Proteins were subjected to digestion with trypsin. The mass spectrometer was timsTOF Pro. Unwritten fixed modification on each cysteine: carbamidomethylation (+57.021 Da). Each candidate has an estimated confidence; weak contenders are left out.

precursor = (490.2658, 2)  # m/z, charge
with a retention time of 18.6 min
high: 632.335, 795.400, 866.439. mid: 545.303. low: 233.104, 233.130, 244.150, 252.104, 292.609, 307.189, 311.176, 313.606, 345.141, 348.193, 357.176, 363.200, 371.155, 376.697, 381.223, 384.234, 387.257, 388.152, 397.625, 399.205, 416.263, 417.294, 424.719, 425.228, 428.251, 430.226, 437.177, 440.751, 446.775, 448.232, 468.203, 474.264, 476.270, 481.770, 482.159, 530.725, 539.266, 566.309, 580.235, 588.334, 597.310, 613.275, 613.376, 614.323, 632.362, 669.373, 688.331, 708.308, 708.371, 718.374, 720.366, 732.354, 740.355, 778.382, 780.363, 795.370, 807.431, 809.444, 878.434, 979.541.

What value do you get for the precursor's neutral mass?
The calculation (m/z − 1.00728) × 2 returns 978.517 Da.

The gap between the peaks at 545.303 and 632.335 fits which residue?
The gap comes to 87.032. The residue that fits is serine (S), residue mass 87.032.

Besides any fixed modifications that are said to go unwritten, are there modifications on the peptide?
None.

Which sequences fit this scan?
IAYSEQIR - 0.99

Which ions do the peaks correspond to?
mz,ion
795.400,y6
632.335,y5
866.439,y7
545.303,y4
345.141,int SEQ
778.382,y6-17
424.719,y7-18^2+
416.263,y3
614.323,y5-18
348.193,b3

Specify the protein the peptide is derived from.
Methionine synthase (metH, Q57FI9), residues 177 to 184.